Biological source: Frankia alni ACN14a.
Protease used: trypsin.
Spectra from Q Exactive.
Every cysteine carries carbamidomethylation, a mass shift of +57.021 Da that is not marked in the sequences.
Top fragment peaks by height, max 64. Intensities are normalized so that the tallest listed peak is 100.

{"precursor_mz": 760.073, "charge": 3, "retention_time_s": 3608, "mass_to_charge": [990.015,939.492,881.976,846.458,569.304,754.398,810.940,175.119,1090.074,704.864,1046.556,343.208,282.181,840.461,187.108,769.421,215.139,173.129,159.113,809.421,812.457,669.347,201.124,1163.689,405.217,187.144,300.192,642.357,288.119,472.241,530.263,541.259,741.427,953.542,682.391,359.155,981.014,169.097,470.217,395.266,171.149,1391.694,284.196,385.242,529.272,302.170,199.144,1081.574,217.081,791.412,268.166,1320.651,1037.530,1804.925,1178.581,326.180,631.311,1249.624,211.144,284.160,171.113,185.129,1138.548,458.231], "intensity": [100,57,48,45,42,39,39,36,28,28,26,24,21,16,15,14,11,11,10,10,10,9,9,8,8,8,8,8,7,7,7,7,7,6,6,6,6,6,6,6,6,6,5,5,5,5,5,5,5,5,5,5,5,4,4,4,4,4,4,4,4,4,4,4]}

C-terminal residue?
Arginine, written R.

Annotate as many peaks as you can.
- y1 +R, 175.119
- y6, 809.421
- y6 2+, 405.217
- y12 2+, 669.347
- y13 2+ +A, 704.864
- y14 2+ +V, 754.398
- y15 2+ +L, 810.940
- y16 2+ +A, 846.458
- y17 2+ +A, 881.976
- y18 2+ +D, 939.492
- y19 2+ +T, 990.015
- y20 2+ +I, 1046.556
- y21 2+ +S, 1090.074
- b2 +VS, 187.108
- b3 +I, 300.192
- y6-H2O, 791.412
- y10-NH3, 1178.581
- y11-NH3, 1249.624
- y12-NH3, 1320.651
- y13-NH3, 1391.694
- y19-H2O 2+, 981.014
- b2-H2O, 169.097
- b3-H2O, 282.181
- a2, 159.113
- int VA, 171.113
- int SI-CO, 173.129
- int AL, 185.129
- int IT-CO, 187.144
- int SI, 201.124
- int IT, 215.139
- int TD, 217.081
- int SIT-H2O, 284.160
- int ALV, 284.196
- int TDA, 288.119
- int SIT, 302.170
- int TDAA, 359.155

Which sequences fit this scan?
VSITDAALVAAASLADRYISDR (very strong, 99%)